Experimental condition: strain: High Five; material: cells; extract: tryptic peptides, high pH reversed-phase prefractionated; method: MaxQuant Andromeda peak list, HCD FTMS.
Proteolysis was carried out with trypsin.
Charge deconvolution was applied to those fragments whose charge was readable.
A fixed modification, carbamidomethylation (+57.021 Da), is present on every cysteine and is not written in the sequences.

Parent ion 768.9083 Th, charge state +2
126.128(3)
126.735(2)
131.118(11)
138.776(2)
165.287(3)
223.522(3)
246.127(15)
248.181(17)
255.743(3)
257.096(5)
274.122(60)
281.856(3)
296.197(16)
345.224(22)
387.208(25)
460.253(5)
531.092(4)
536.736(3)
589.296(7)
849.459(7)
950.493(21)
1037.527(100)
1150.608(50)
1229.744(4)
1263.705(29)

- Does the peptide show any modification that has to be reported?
  No, none.

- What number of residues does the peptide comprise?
  Residue count: 13.

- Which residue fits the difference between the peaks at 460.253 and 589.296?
  Subtraction gives 129.043, which matches the residue mass of glutamate (E) (129.043).

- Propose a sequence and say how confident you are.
  LCLISTFLEDGLR
Chance of being right: 0.99
Runners-up: -

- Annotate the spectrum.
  [(246.127, "a2"), (274.122, "b2"), (345.224, "y3"), (387.208, "b3"), (460.253, "y4"), (589.296, "y5"), (849.459, "y7"), (950.493, "y8"), (1037.527, "y9"), (1150.608, "y10"), (1263.705, "y11")]

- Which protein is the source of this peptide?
  SFRICE_000284 (LOC118262441, A0A2H1VA88, Spodoptera frugiperda), residues 32 to 44 (other genes whose proteins hold it: 1).

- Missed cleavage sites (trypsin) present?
  No.

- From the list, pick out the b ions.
  b2 and b3.

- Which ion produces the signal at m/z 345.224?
  m/z 345.224 corresponds to y3, i.e. the last 3 residues (GLR), charge 1+.